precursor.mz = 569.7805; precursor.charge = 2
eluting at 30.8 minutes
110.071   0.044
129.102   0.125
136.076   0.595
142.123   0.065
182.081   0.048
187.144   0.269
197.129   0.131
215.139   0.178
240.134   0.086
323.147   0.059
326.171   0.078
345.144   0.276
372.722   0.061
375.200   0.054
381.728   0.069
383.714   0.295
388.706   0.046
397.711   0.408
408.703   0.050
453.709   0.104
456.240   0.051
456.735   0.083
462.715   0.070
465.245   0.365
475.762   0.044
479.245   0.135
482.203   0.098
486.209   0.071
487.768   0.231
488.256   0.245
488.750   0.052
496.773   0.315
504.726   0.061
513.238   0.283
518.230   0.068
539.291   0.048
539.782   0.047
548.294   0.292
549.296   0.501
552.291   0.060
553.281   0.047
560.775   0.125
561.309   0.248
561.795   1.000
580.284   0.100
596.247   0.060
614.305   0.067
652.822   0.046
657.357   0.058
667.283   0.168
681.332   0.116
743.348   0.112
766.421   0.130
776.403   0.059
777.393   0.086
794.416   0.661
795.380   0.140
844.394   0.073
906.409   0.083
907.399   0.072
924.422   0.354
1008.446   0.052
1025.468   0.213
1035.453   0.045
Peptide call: LTEKANHYY (confidence 0.99)
Chemical formula: C52H75N13O16; Calculated mass: 1137.5455 Da; Precursor error: +0.9 ppm; Bonds covered: 8 of 8; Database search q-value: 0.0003; Protein match: Integrator complex subunit 11 (INTS11, Q5TA45); Protein's organism: Homo sapiens; Measured neutral mass: 1137.546 Da
Fragment matches: imm(H) = 110.071 | imm(Y) = 136.076 | y1 = 182.081 | a2 = 187.144 | b2-H2O = 197.129 | b2 = 215.139 | ANH internal = 323.147 | b3-H2O = 326.171 | y2 = 345.144 | b7-H2O++ = 388.706 | b7++ = 397.711 | y7-H2O++ = 453.709 | y7++ = 462.715 | b8++ = 479.245 | y3 = 482.203 | ANHY internal = 486.209 | y8-NH3++ = 504.726 | y8++ = 513.238 | precursor-H2O++ = 560.775 | y4 = 596.247 | b6 = 657.357 | y5 = 667.283 | a7 = 766.421 | b7-H2O = 776.403 | b7-NH3 = 777.393 | b7 = 794.416 | y6 = 795.380 | y7-H2O = 906.409 | y7-NH3 = 907.399 | y7 = 924.422 | y8-NH3 = 1008.446 | y8 = 1025.468

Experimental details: The analysed material came from Homo sapiens. The sample: extract: HLA-I bound peptides (immunoprecipitation). Enzyme: none (no digestion step). MS instrument: Orbitrap Fusion Lumos | fragmentation: HCD.